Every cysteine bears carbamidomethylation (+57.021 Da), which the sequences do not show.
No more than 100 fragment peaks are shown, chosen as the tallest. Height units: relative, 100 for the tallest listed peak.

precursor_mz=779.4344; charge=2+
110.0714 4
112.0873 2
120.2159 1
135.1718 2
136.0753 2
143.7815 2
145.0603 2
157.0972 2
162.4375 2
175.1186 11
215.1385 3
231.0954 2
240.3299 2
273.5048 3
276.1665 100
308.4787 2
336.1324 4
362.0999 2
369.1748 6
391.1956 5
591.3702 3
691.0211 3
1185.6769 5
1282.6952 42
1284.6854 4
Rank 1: VGETIEIVGLRDTR
Reliability: 0.90
Monoisotopic mass: 1556.8522 Da
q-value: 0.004
Protein match: Elongation factor Tu (tuf, P33171)
Assigned peaks: 175.1186: y1+ +R; 276.1665: y2+ +T; 391.1956: y3+ +D; 157.0972: b2+ +VG; 1282.6952: b12+; 369.1748: b4-H2O+; 215.1385: int(TI); 231.0954: int(ET); 112.0873: immonium R-NH3

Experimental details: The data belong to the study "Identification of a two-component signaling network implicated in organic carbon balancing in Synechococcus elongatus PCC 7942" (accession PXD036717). In terms of species, the sample is from Synechococcus elongatus PCC 7942 = FACHB-805. Sample details: strain: PCC 7942; material: cells; genotype: sucrose export strain (CscB-SPS); extract: streptavidin-enriched biotinylated proteins; comparison: RpaA-APEX2 bait versus parent strain without fusion. Digest: trypsin. Mass spectrometer: Q Exactive. Where isotope peaks gave a fragment's charge, it was converted to its singly charged m/z.